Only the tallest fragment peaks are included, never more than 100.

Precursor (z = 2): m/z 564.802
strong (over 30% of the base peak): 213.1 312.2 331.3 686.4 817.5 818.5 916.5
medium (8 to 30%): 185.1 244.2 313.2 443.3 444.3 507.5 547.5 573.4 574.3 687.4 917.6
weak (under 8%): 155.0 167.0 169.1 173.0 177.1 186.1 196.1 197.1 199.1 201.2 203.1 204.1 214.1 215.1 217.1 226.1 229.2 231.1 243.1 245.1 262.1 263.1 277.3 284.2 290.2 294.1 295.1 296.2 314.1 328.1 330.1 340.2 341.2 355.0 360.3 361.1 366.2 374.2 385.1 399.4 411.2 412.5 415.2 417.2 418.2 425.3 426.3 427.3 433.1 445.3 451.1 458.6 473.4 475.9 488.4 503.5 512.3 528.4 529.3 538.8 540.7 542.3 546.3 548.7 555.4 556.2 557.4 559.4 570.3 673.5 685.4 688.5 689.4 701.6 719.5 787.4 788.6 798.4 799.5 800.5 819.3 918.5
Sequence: DPVMIEISPK (prob. 0.99)
Mods: none | Intensity explained: 67% | Bonds covered: 8 of 9 | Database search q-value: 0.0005 | Observed mass: 1127.589 Da
Peak labels:
a2 185.1
b2 213.1
y2-H2O 226.1
y2 244.2
a3 284.2
b3-H2O 294.1
b3 312.2
y3 331.3
a4 415.2
b4 443.3
y4 444.3
y4 isotope 445.3
y9(2+) 507.5
y5-H2O 555.4
y5 573.4
b6 685.4
y6 686.4
y6 isotope 687.4
b7 798.4
y7-H2O 799.5
y7 817.5
y7 isotope 818.5
y8 916.5
y8 isotope 917.6

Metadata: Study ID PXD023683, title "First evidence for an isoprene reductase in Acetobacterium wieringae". The sample: organism: enrichment culture (Acetobacterium wieringae and Comamonas sp.); material: cells; medium: H2/bicarbonate minimal medium; treatment: isoprene; time: 10 days. The digest was prepared with trypsin. The measurements used Orbitrap Fusion Lumos as the mass spectrometer and HCD for fragmentation. Fragment m/z values are accurate only to about 0.5.